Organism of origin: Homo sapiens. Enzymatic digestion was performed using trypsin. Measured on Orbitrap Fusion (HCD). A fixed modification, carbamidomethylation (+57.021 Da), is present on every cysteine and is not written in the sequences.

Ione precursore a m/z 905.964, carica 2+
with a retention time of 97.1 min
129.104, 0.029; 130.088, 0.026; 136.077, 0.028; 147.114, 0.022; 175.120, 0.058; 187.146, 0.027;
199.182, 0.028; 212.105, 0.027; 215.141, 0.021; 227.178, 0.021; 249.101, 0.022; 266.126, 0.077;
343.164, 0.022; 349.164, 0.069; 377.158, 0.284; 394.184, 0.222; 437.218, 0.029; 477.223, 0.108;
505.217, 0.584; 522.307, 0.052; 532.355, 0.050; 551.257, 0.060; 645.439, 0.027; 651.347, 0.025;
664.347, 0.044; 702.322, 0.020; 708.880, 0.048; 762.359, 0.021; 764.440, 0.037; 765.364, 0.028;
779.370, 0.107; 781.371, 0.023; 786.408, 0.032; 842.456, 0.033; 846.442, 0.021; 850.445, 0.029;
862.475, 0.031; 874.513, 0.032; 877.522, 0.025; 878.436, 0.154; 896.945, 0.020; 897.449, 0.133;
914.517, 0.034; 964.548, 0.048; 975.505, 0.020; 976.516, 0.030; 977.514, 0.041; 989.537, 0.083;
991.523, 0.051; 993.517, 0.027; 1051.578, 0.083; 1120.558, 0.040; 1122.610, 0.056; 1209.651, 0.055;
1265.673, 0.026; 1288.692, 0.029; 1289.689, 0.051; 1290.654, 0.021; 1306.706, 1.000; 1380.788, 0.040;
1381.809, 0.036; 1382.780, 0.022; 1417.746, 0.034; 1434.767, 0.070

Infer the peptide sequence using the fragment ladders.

A precursor at m/z 905.964 with charge 2+ means a neutral mass of 1809.913 Da.

With water plus a proton (19.018) as the starting point, the y ladder from the C-terminus reads:
y1 175.120: +156.102 = R
y? 522.307: +347.187 = a gap, left open
y? 651.347: +129.040 = E
y? 764.440: +113.093 = L/I
y? 877.522: +113.082 = L/I
y? 964.548: +87.026 = S
y? 1051.578: +87.030 = S
y? 1122.610: +71.032 = A
y? 1209.651: +87.041 = S
y? 1306.706: +97.055 = P
y? 1434.767: +128.061 = Q
Last y -> MH+ (whole peptide): 376.15 = a gap, left open

b series from the N-terminal end, starting value H+ (1.007):
b? 377.158: +376.151 = a gap, left open
b? 505.217: +128.059 = Q

Together the steps give [376.151]QPSASSLLE[347.187]R, with each open stretch written as its mass. I and L are not distinguished.

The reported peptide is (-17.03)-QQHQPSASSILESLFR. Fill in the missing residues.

376.151 = (-17.03)-QQH (calculated 376.150)
347.187 = SLF (calculated 347.185)
The peptide's calculated mass is 1809.901 Da.

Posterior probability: 99%
Explained peaks: {"y(12)": 1306.71, "b(4)": 505.22, "b(3)": 377.16, "int QHQ": 394.18, "parent-NH3++": 897.45, "a(4)": 477.22, "y(9)": 1051.58, "int QH": 266.13, "y(13)": 1434.77, "a(3)": 349.16, "y(1)": 175.12, "y(10)": 1122.61, "y(11)": 1209.65, "y(4)": 522.31, "y(12)-NH3": 1289.69, "y(8)": 964.55, "y(13)-H2O++": 708.88, "y(6)": 764.44, "y(13)-NH3": 1417.75, "y(14)++": 786.41, "y(12)-H2O": 1288.69, "y(15)++": 850.45, "int IL-CO": 199.18, "a(2)": 212.11, "y(7)": 877.52, "y(5)": 651.35, "int PSAS": 343.16, "int IL": 227.18, "parent-H2O++": 896.95}